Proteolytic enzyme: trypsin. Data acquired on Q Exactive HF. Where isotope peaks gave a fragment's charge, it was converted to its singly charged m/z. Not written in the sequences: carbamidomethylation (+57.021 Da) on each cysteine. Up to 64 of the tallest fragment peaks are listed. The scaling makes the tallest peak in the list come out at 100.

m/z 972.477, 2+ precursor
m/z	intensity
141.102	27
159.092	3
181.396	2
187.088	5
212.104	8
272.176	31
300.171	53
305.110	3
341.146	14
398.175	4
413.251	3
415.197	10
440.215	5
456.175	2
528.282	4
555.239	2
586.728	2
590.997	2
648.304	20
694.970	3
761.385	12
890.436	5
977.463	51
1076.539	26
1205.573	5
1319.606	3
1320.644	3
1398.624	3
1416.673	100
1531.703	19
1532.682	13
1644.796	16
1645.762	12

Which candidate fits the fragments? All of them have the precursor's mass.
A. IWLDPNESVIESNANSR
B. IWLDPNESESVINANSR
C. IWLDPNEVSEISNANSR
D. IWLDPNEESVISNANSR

Answer C: IWLDPNEVSEISNANSR. b and y ions with a match: 11 for A, 9 for B, 13 for C and 11 for D.

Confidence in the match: confident, 99%
Fragment matches: 1416.67 -> y13 | 300.17 -> b2 | 977.46 -> y9 | 272.18 -> a2 | 1076.54 -> y10 | 648.30 -> y6 | 1531.70 -> y14 | 1644.80 -> y15 | 341.15 -> int(PNE) | 761.39 -> y7 | 415.20 -> int(WLD) | 212.10 -> int(PN) | 440.22 -> int(LDPN) | 1205.57 -> y11 | 890.44 -> y8 | 528.28 -> b4 | 1319.61 -> y12 | 413.25 -> b3 | 159.09 -> imm W | 456.18 -> int(DPNE)